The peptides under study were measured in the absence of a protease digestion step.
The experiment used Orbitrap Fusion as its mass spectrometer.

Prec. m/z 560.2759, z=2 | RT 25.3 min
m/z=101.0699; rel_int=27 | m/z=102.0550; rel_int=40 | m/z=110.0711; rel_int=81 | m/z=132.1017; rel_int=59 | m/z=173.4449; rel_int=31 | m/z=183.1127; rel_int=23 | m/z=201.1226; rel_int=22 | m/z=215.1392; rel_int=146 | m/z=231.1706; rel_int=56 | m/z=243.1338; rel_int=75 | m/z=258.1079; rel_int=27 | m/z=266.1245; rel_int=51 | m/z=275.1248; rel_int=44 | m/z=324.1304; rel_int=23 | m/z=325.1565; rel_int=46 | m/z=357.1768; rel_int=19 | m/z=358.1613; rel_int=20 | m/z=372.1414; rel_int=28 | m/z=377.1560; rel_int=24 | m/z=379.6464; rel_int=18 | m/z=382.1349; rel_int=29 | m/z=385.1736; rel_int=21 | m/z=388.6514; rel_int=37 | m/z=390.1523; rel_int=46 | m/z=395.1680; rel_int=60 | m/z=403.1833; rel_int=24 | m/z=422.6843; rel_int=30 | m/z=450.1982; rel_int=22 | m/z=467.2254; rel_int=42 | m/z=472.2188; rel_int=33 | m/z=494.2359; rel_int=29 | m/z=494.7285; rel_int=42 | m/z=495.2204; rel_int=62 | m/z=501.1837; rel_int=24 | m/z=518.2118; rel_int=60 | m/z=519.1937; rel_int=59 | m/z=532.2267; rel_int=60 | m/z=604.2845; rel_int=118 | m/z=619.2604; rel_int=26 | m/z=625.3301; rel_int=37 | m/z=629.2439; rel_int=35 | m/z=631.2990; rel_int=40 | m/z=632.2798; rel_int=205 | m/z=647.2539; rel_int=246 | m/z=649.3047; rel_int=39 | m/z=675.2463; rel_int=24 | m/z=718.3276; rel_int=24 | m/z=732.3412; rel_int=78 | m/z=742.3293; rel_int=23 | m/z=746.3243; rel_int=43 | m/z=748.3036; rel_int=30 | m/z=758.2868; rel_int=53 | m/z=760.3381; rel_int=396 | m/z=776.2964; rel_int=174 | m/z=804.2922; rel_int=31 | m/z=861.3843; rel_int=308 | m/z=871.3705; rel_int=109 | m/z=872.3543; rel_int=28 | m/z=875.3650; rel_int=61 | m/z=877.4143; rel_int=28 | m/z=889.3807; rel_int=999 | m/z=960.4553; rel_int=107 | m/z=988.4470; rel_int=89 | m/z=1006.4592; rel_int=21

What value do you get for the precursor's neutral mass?
First m/z − 1.00728, then × 2: 1118.537 Da.

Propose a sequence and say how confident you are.
IEDHHQEVI (99%)

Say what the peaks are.
- 101.07: immonium Q
- 102.06: immonium E
- 110.07: immonium H
- 132.10: y1
- 215.14: a2
- 231.17: y2
- 243.13: b2
- 258.11: internal-QE
- 266.12: internal-HQ
- 275.12: internal-HH
- 357.18: internal-QEV
- 358.16: b3
- 377.16: internal-HQE-H2O
- 382.13: internal-EDH
- 390.15: internal-DHH
- 395.17: internal-HQE
- 403.18: internal-HHQ
- 467.23: a4
- 494.24: internal-HQEV
- 494.73: b8^2
- 495.22: b4
- 518.21: internal-DHHQ
- 519.19: internal-EDHH
- 532.23: internal-HHQE
- 604.28: a5
- 625.33: y5
- 632.28: b5
- 732.34: a6
- 742.33: b6-H2O
- 760.34: b6
- 861.38: a7
- 871.37: b7-H2O
- 872.35: b7-NH3
- 877.41: y7
- 889.38: b7
- 960.46: a8
- 988.45: b8
- 1006.46: y8

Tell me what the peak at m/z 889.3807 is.
m/z: 889.3807 | Ion: b7 | Description: the first 7 residues (IEDHHQE), charge 1+

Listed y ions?
y1, y2, y5, y7 and y8.

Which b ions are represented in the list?
b2, b3, b4, b5, b6, b7 and b8.